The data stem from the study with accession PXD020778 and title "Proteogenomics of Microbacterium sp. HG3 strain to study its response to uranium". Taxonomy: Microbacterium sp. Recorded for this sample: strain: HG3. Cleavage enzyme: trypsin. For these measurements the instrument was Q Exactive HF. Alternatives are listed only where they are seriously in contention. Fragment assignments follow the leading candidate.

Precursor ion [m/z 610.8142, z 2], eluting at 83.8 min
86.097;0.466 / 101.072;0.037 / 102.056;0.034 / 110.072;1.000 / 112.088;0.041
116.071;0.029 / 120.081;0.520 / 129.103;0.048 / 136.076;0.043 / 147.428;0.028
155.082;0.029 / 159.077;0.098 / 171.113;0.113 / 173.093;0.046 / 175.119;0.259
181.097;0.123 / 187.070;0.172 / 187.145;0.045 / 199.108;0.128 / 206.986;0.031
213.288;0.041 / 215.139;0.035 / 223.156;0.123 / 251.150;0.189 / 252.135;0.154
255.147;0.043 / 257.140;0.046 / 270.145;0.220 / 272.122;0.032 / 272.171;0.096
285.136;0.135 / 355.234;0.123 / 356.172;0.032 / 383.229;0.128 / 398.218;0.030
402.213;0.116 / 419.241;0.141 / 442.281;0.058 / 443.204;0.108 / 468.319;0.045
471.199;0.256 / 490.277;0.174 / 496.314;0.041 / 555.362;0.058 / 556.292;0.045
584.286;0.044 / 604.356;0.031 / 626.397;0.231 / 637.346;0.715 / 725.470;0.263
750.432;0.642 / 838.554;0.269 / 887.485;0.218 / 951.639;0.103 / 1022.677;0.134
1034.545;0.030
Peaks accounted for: 175.119 -> y1 +R, 419.241 -> y3 +PF, 490.277 -> y4 +A, 637.346 -> y5 +F, 750.432 -> y6 +L, 887.485 -> y7 +H, 1034.545 -> y8 +F, 187.070 -> b2 +DA, 471.199 -> b4 +FH, 584.286 -> b5 +L, 402.213 -> y3-NH3, 159.077 -> a2, 443.204 -> a4, 556.292 -> a5, 223.156 -> internal HL-CO, 251.150 -> internal HL, 257.140 -> internal FH-CO, 285.136 -> internal FH, 356.172 -> internal AFH, 398.218 -> internal FHL, 86.097 -> imm L/I, 110.072 -> imm H, 112.088 -> imm R-NH3, 120.081 -> imm F
Proposed sequence: DAFHLFAPFR, 0.98
Mods: none | Molecular formula: C60H81N15O13 | Monoisotopic mass: 1219.6138 Da | Backbone bonds with an ion: 7 of 9 | Measured neutral mass: 1219.614 Da | Residues the ladder does not order: D1-A2, P8-F9